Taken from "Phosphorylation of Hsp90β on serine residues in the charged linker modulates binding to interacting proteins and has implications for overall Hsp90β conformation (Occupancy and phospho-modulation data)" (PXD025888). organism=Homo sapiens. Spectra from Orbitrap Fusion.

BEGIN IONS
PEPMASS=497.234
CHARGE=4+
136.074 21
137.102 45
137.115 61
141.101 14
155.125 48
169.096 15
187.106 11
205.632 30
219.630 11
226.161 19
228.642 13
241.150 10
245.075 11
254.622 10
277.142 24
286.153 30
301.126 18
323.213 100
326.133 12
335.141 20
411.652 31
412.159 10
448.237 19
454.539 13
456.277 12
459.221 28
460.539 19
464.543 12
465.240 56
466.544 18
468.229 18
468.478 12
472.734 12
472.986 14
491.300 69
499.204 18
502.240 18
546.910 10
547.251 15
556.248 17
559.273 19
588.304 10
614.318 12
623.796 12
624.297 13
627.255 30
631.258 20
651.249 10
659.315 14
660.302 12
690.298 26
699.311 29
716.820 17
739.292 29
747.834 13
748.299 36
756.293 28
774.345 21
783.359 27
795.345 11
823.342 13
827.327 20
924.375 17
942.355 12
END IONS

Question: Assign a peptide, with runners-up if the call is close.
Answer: K[Label:13C(6)15N(2)]LS[Phospho]HDAESER[Label:13C(6)15N(4)]EDPAPAK[Label:13C(6)15N(2)]
Probability correct: 0.99

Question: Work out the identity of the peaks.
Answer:
y1 +K[Label:13C(6)15N(2)]	155.125
y2 +A	226.161
y3 +P	323.213
y5 +PA	491.300
y10^2+	559.273
y11^2+ +E	623.796
y12^2+ +A	659.315
y13^2+ +D	716.820
b5^2+	335.141
b12^2+	748.299
b12^3+	499.204
y1-H2O	137.115
b4-H3PO4	456.277
b4-H3PO4^2+	228.642
b5-H3PO4^2+	286.153
b5-H2O^2+	326.133
b12-H3PO4^2+	699.311
b12-H2O^2+	739.292
b13-H3PO4^2+	747.834
b14-H3PO4^2+	783.359
b14-H2O^2+	823.342
prec-H3PO4^4+	472.734
PA-CO internal	141.101
PA internal	169.096
ED internal	245.075
prec-H3PO4^4+ isotope	472.986
y11^2+ isotope	624.297

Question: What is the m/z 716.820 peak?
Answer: m/z 716.820 is identified as y13^2+, representing the last 13 residues (DAESEREDPAPAK), charge 2+.

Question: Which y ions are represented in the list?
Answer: y1, y2, y3, y5, y10, y11, y12 and y13.

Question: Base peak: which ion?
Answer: The peak at m/z 323.213 comes from y3, that is, the last 3 residues (PAK), charge 1+.